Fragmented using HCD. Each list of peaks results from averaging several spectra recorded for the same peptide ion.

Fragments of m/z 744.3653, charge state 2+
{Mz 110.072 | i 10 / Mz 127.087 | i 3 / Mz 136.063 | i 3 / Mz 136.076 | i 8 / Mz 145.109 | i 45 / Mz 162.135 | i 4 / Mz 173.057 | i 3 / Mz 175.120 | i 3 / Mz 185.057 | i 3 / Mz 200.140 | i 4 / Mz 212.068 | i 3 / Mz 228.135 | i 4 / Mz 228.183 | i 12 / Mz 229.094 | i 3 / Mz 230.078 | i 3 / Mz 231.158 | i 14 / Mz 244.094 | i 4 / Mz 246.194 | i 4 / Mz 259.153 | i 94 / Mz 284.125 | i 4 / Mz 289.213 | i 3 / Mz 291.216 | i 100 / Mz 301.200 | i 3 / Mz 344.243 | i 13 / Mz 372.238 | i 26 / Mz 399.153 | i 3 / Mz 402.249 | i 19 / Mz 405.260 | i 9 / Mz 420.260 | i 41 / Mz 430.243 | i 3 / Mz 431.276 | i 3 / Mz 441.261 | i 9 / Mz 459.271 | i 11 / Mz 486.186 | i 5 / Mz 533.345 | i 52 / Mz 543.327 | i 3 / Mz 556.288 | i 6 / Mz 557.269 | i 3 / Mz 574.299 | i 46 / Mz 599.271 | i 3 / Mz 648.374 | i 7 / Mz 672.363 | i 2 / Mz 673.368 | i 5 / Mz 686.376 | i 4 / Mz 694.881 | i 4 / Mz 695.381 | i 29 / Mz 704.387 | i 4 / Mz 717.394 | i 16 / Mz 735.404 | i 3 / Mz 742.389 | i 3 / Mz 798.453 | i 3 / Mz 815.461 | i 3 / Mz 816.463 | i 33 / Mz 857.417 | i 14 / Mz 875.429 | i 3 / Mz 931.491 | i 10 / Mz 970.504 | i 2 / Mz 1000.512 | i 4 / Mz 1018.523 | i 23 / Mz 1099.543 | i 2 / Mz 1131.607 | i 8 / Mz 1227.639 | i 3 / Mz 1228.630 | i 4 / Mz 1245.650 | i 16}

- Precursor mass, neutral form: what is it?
  A neutral mass of 1486.716 Da follows from (m/z − 1.00728) × 2.

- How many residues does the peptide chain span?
  Peptide length = 10 residues.

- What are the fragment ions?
  145.11: cleaved tag, 231.16: a(1), 259.15: b(1), 291.22: y(1), 344.24: a(2), 372.24: b(2), 402.25: y(2)-H2O, 420.26: y(2), 431.28: a(3), 441.26: b(3)-H2O, 459.27: b(3), 533.35: y(3), 556.29: b(4)-H2O, 557.27: b(4)-NH3, 574.30: b(4), 648.37: y(4), 673.37: b(5), 695.38: parent-H3PO4^2, 717.39: y(5)-H3PO4, 742.39: b(6)-H3PO4, 816.46: y(6)-H3PO4, 857.42: b(7)-H3PO4, 931.49: y(7)-H3PO4, 970.50: b(8)-H3PO4, 1018.52: y(8)-H3PO4, 1099.54: b(9)-H3PO4, 1131.61: y(9)-H3PO4

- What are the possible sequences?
  [iTRAQ4plex]-NISDVS[Phospho]DIEK[iTRAQ4plex]
Estimated confidence: 99%